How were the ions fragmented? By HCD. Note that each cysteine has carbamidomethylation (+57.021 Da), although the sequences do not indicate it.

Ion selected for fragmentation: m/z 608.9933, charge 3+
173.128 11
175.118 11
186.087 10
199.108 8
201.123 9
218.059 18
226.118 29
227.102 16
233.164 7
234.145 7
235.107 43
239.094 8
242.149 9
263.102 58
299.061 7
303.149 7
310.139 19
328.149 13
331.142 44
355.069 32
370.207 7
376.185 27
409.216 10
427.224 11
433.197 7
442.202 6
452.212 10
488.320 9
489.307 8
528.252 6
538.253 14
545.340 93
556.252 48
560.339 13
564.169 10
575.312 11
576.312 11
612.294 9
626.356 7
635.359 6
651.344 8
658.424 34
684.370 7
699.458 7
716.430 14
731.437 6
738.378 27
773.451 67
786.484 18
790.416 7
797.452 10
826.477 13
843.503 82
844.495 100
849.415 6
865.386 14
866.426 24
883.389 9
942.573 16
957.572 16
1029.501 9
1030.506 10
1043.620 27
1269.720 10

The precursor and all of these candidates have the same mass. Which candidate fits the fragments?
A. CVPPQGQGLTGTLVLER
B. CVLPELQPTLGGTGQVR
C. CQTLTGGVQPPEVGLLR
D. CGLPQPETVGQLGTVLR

D, namely CGLPQPETVGQLGTVLR. Matched b and y ion counts: 1 for A, 1 for B, 1 for C and 14 for D.

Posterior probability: 0.99
Peak assignments:
y_1	175.118
b_2	218.059
a_3	303.149
int PET-H2O	310.139
int PET	328.149
b_3	331.142
int PQPE	452.212
y_4	488.320
y_5	545.340
b_5	556.252
int PETVGQ	612.294
y_12-H2O^2+	626.356
y_12^2+	635.359
y_6	658.424
y_7	786.484
y_8-NH3	826.477
y_8	843.503
b_8-H2O	865.386
b_8	883.389
y_9	942.573
y_10	1043.620
y_12	1269.720